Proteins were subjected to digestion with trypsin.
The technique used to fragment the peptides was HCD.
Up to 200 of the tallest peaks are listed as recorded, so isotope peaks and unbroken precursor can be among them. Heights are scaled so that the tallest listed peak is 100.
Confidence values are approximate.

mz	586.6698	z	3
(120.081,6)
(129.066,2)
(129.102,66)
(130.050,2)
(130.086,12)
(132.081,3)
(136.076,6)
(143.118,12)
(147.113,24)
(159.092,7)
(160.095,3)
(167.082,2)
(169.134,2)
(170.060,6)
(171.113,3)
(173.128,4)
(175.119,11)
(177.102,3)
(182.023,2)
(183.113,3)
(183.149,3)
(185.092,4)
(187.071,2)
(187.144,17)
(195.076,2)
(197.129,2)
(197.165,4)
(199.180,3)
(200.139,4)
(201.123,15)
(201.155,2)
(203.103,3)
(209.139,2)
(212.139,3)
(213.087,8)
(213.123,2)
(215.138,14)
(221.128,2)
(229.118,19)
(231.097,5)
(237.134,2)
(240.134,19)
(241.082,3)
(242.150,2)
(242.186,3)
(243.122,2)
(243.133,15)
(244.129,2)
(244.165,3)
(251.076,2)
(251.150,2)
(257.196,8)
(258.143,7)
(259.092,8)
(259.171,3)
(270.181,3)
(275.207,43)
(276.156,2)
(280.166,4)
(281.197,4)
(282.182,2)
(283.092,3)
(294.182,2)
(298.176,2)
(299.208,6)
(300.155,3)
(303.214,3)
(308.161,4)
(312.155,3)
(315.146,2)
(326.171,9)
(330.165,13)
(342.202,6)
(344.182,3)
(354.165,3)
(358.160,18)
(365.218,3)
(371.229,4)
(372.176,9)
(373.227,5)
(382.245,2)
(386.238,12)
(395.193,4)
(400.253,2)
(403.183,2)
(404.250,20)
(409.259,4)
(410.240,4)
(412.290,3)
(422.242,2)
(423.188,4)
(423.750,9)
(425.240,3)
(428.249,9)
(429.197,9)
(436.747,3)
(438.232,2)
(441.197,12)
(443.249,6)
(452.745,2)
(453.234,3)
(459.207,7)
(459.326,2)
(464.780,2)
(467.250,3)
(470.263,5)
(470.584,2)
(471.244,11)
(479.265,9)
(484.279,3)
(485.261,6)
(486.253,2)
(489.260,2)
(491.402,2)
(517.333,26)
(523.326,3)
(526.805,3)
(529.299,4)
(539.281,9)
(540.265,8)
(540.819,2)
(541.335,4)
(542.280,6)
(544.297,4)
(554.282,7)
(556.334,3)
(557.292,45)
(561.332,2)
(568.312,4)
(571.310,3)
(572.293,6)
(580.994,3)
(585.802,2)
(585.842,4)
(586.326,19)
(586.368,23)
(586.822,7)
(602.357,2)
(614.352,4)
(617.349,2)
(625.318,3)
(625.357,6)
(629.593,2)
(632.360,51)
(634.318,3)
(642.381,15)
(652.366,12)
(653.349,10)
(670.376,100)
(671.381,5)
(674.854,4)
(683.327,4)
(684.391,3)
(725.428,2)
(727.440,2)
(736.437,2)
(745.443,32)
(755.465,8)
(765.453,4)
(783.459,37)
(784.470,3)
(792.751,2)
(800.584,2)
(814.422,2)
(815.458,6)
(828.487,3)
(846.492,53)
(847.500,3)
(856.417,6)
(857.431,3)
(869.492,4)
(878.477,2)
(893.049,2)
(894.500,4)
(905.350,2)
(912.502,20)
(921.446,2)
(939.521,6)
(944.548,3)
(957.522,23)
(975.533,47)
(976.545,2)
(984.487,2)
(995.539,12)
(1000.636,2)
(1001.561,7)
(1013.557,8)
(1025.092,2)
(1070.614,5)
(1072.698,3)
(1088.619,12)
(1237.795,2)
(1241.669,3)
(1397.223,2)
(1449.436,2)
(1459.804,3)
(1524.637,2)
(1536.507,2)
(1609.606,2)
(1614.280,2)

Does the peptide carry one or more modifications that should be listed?
Negative.

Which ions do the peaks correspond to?
129.102	y1-H2O
130.086	y1-NH3
143.118	int. AV-CO
147.113	y1
171.113	int. AV
183.113	b2-NH3
187.144	int. TL-CO
197.129	int. TL-H2O
200.139	b2
201.123	int. VE-CO
203.103	int. ET-CO
213.087	int. ET-H2O
215.138	int. TL
229.118	int. VE
231.097	int. ET
240.134	int. EK-H2O
241.082	int. EE-H2O
243.133	int. EL
257.196	y2-H2O
258.143	int. EK
259.092	int. EE
259.171	y4²⁺
275.207	y2
281.197	b3-H2O
282.182	b3-NH3
299.208	b3
300.155	int. AVE
312.155	int. TLD-H2O
326.171	int. LET-H2O
330.165	int. TLD
342.202	int. LDL
344.182	int. LET
354.165	int. EEL-H2O
358.160	int. VEE
371.229	int. LEK
372.176	int. EEL
373.227	y6²⁺
386.238	y3-H2O
400.253	a4
404.250	y3
410.240	b4-H2O
423.750	y7²⁺
428.249	b4
429.197	int. AVEE
443.249	int. TLDL
459.207	int. ETLD
471.244	int. VEEL
479.265	y8-H2O²⁺
485.261	int. EELL
486.253	int. DLEK
517.333	y4
529.299	a5
539.281	b5-H2O
540.265	b5-NH3
557.292	b5
580.994	prec-NH3³⁺
614.352	y5-H2O
632.360	y5
642.381	a6
652.366	b6-H2O
653.349	b6-NH3
670.376	b6
671.381	b6+i
727.440	y6-H2O
745.443	y6
755.465	a7
765.453	b7-H2O
783.459	b7
828.487	y7-H2O
846.492	y7
847.500	y7+i
912.502	b8
957.522	y8-H2O
975.533	y8
976.545	y8+i
995.539	b9-H2O
1013.557	b9
1070.614	y9-H2O
1088.619	y9
1241.669	b11

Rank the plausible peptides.
KAVEELLETLDLEKK - firm, 99%

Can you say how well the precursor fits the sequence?
The m/z should be 586.6680 in theory, so the error is +3.0 ppm.

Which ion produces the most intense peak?
The ion b6 accounts for m/z 670.376: the first 6 residues (KAVEEL), charge 1+.